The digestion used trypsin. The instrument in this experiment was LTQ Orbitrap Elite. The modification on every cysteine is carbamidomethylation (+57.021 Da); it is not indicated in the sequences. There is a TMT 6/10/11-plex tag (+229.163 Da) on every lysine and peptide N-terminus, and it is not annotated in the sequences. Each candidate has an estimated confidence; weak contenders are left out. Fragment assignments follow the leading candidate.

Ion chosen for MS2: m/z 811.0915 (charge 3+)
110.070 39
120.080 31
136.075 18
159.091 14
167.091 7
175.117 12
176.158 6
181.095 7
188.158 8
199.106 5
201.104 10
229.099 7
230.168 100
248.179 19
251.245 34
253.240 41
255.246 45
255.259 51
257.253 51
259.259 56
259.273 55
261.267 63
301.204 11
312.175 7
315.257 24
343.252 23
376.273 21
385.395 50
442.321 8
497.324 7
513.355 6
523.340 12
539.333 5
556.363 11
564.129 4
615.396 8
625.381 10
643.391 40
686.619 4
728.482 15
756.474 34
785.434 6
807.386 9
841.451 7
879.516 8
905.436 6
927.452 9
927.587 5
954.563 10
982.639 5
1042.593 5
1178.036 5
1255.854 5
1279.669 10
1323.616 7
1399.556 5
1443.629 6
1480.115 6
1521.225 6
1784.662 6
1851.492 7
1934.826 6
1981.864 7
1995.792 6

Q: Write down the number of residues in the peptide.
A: The peptide is 18 residues long.

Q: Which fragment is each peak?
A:
y1 +K 376.273
y2 +Y 539.333
y6 841.451
b1 +L 343.252
b2 +V 442.321
b3 +N 556.363
b4 +S 643.391
b5 +L 756.474
b7 +PT 954.563
b4-H2O 625.381
a1 315.257
a4 615.396
a5 728.482
immonium Y 136.075
tag ion 230.168

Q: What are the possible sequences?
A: LVNSLPTPMYNMGSSAYK (99%)